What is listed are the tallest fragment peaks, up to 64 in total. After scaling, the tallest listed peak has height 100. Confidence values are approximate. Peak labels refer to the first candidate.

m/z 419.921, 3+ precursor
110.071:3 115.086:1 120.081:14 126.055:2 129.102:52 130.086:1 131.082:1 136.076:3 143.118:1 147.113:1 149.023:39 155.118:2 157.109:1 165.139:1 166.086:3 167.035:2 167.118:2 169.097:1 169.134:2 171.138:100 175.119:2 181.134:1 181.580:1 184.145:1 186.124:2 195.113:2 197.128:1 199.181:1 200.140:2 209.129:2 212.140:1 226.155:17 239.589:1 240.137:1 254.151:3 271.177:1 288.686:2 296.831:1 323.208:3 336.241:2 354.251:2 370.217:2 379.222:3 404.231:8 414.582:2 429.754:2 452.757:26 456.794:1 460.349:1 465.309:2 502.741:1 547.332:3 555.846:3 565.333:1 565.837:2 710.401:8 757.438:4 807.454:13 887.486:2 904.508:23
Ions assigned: y1 +F = 166.086, y5 = 710.401, y6 +P = 807.454, y6²⁺ = 404.231, y7 +P = 904.508, y7²⁺ = 452.757, y9²⁺ +PK = 565.333, b2 +KP = 226.155, b3 +K = 354.251, b6²⁺ +PPP = 323.208, b8²⁺ +RK = 465.309, y7-NH3 = 887.486, b2-NH3 = 209.129, b3-H2O = 336.241, b8-NH3²⁺ = 456.794, imm. F = 120.081, imm. Y = 136.076, y9²⁺ isotope = 565.837
Sequence: KPKPPPRKYF
Chance of being right: 0.99
Not ruled out: n/a
Elemental formula: C62H96N16O12
Theoretical neutral mass: 1256.7394 Da
Matched intensity: 34%
Bonds covered: 8 of 9
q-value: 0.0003
Protein match: Pro-interleukin-16 (IL16, Q14005)
Location: 596-605
Stretches of unproven order: R7-K8

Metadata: The biological material was derived from Homo sapiens. Experimental condition: clinical group: metastatic ovarian cancer; extract: HLA class I immunopeptidome. Undigested sample; no protease applied. Run on Orbitrap Eclipse, fragmented with HCD.